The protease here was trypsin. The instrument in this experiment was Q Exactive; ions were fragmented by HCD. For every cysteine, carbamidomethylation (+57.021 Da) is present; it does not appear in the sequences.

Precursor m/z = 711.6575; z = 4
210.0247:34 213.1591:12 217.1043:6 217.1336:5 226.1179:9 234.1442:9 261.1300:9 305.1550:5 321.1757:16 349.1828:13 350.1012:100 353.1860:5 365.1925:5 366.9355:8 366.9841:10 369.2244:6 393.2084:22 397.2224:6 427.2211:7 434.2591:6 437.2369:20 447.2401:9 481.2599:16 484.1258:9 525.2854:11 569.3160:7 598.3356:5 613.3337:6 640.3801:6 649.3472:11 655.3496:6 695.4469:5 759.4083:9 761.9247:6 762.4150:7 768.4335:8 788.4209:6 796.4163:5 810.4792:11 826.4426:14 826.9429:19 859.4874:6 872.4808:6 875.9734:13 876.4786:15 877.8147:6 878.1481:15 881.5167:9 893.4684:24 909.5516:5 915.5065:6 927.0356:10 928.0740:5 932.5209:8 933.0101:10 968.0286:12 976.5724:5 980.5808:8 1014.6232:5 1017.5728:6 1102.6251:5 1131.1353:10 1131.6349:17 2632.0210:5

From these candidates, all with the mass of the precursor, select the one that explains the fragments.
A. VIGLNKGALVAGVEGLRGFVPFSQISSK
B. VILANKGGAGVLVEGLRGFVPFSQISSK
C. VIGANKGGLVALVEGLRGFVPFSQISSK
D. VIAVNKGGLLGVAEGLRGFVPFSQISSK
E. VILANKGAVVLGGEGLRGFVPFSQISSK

C fits best. A count of matched b and y ions gives 13 for A, 16 for B, 22 for C, 12 for D and 12 for E.

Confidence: secure
Peak labels: y2 234.14, y3 321.18, y4 434.26, y6 649.35, y7 796.42, y8 893.47, y8^2 447.24, y14^2 761.92, y15^2 826.44, y16^2 875.97, y17^2 932.52, y18^2 968.03, y19^2 1017.57, y21^2 1102.63, y22^2 1131.14, y26^3 877.81, y27^3 915.51, b2 213.16, b7 640.38, b9 810.48, b10 909.55, b11 980.58, y15^2 13C 826.94, y16^2 13C 876.48, y26^3 13C 878.15, y22^2 13C 1131.63